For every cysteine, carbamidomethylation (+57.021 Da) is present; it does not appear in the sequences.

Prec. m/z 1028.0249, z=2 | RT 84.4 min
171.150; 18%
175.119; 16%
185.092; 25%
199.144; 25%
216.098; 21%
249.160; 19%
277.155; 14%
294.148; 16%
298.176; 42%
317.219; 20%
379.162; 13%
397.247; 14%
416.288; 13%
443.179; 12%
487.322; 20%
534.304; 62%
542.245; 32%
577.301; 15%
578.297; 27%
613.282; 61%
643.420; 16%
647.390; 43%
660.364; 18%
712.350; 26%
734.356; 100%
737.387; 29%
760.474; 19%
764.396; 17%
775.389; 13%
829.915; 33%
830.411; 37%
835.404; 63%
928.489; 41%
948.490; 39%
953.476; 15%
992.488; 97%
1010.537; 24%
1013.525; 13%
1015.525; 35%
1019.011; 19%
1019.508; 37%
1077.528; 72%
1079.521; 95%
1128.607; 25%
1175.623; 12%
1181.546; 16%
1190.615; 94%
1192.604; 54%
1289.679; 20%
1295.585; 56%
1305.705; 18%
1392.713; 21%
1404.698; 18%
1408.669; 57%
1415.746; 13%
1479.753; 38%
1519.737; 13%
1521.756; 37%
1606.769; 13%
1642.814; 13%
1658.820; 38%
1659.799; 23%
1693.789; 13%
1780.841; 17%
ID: [Delta:H(2)C(2)]-SAIVHLINYQDDAELATR
Conf.: leaning, 70%
Labelled peaks:
175.119: y1
185.092: b2
298.176: b3
397.247: b4
534.304: b5
647.390: b6
660.364: y6
760.474: b7
775.389: y7
829.915: y14^2
830.411: y14^2 13C
1019.011: p-H2O^2
1019.508: p-NH3^2
1181.546: y10
1295.585: y11
1408.669: y12
1521.756: y13
1658.820: y14

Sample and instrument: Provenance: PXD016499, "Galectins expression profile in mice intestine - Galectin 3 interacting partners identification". Material from Mus musculus was analysed. Experimental condition: strain: C57BL/6; material: jejunum enterocytes. Proteins were digested with trypsin. The method of fragmentation was HCD.